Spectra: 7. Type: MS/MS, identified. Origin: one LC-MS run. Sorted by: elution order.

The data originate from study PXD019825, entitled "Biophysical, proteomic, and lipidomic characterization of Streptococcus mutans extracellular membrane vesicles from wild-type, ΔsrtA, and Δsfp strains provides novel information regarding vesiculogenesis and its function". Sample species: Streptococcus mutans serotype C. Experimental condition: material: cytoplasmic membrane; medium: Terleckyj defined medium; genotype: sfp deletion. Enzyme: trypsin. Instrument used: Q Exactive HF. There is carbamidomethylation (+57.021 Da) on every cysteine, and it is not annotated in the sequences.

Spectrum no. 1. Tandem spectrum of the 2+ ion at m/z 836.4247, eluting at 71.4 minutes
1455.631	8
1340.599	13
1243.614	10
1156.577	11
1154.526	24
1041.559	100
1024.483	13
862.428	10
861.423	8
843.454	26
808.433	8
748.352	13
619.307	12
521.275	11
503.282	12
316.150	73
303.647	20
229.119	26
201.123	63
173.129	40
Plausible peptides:
1) SLDLSDPTGPSVLQDK [0.90]
Calculated mass: 1670.8363 Da
Precursor mass error: -0.9 ppm
Share of listed intensity explained: 72%
Bond coverage: 7 of 15
Peak assignments: 1041.559 [y10], 316.150 [b3], 201.123 [b2], 173.129 [a2], 843.454 [y8], 229.119 [int LD], 503.282 [y4], 1156.577 [y11], 1243.614 [y12]

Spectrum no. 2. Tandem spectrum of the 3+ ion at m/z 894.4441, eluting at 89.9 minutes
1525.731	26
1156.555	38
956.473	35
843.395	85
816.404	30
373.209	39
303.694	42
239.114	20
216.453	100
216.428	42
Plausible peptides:
1) HTAAYDALIAEYFTAQVGEEKPEK [0.90]
Calculated mass: 2680.3021 Da
Precursor mass error: +3.1 ppm
Share of listed intensity explained: 60%
Bond coverage: 6 of 23
Peak assignments: 843.395 [b8], 373.209 [y3], 1156.555 [b11], 956.473 [b9], 816.404 [y7], 1525.731 [y13], 239.114 [b2]

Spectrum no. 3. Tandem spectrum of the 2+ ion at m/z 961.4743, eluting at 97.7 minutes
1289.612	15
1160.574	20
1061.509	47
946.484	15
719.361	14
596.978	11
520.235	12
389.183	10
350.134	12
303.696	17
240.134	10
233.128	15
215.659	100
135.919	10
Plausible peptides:
1) GLSFDIEVDGGIDNETIK [0.90]
Calculated mass: 1920.9317 Da
Precursor mass error: +1.2 ppm
Share of listed intensity explained: 47%
Bond coverage: 6 of 17
Peak assignments: 1061.509 [y10], 1160.574 [y11], 946.484 [y9], 1289.612 [y12], 719.361 [y6], 350.134 [int SFD], 520.235 [b5], 240.134 [b3-H2O]

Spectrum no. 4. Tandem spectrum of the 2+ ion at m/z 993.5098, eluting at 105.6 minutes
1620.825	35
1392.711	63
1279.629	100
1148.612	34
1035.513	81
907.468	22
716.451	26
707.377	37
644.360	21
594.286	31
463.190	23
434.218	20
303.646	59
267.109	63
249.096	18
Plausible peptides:
1) EHVDLIMLGATGLNAFER [0.90]
Calculated mass: 1985.0040 Da
Precursor mass error: +0.5 ppm
Share of listed intensity explained: 80%
Bond coverage: 7 of 17
Peak assignments: 1279.629 [y12], 1035.513 [y10], 1392.711 [y13], 267.109 [b2], 707.377 [b6], 1620.825 [y15], 1148.612 [y11], 594.286 [b5], 463.190 [b4-H2O], 907.468 [y8], 249.096 [b2-H2O]

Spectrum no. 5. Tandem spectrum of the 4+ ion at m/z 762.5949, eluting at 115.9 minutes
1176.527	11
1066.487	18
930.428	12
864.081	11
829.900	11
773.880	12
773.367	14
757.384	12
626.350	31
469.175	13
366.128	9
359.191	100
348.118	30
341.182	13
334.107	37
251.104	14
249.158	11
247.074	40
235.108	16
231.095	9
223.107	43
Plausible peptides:
1) MDSYLSDFSDDLLVGHWHGDMPGLPDK [0.90]
Calculated mass: 3046.3477 Da
Precursor mass error: +0.9 ppm
Share of listed intensity explained: 83%
Bond coverage: 8 of 26
Peak assignments: 359.191 [y3], 223.107 [int SY-CO], 247.074 [b2], 334.107 [b3], 626.350 [y6], 348.118 [int DSY-H2O], 1066.487 [y10], 235.108 [int FS], 773.367 [y14++], 251.104 [int SY], 341.182 [y3-H2O], 757.384 [y7], 829.900 [y15++], 366.128 [int DSY]

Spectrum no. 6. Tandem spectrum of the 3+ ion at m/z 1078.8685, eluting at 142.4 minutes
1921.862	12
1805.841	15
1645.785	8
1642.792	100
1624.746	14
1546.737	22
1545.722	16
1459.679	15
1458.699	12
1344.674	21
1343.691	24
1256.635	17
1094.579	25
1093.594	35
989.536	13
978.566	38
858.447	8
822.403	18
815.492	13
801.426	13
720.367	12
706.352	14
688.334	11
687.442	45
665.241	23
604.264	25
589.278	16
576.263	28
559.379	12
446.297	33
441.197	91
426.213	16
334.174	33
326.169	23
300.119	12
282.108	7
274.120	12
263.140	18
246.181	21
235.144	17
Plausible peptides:
1) VYAVSWIGLPDIDYPSDSYDYQGALSLVK [0.99]
Calculated mass: 3233.5809 Da
Precursor mass error: +0.9 ppm
Share of listed intensity explained: 77%
Bond coverage: 17 of 28
Peak assignments: 1642.792 [y15], 441.197 [int PDID], 687.442 [y7], 978.566 [y9], 1093.594 [y10], 334.174 [b3], 446.297 [y4], 1343.691 [y12], 665.241 [int PSDSYD], 326.169 [int LPD], 1546.737 [y14 iso1], 246.181 [y2], 263.140 [b2], 1256.635 [y11], 235.144 [a2], 1545.722 [y14], 1805.841 [y16], 706.352 [b6], 815.492 [y8], 989.536 [b9], 801.426 [b7-H2O], 300.119 [int PSD], 1458.699 [y13], 274.120 [int SW], 559.379 [y5], 688.334 [b6-H2O], 858.447 [b8-H2O], 282.108 [int PSD-H2O]

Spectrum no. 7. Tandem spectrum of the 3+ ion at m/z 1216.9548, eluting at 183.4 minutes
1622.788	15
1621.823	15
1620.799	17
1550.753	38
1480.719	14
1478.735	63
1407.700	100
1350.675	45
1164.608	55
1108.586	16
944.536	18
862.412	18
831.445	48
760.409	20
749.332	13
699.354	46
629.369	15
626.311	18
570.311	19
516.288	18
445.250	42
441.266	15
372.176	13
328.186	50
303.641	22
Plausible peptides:
1) DIVLEEYPQASIEIVDTLAAAGGEGYLAMLAAQAR [0.90]
Calculated mass: 3647.8393 Da
Precursor mass error: +0.9 ppm
Share of listed intensity explained: 82%
Bond coverage: 16 of 34
Peak assignments: 1407.700 [y14], 1478.735 [y15], 1164.608 [y11], 328.186 [b3], 831.445 [y8], 699.354 [b6], 1350.675 [y13], 445.250 [y4], 760.409 [y7], 570.311 [b5], 862.412 [b7], 944.536 [y9], 516.288 [y5], 626.311 [int PQASIE], 1620.799 [y17], 441.266 [b4], 629.369 [y6], 372.176 [int LEE]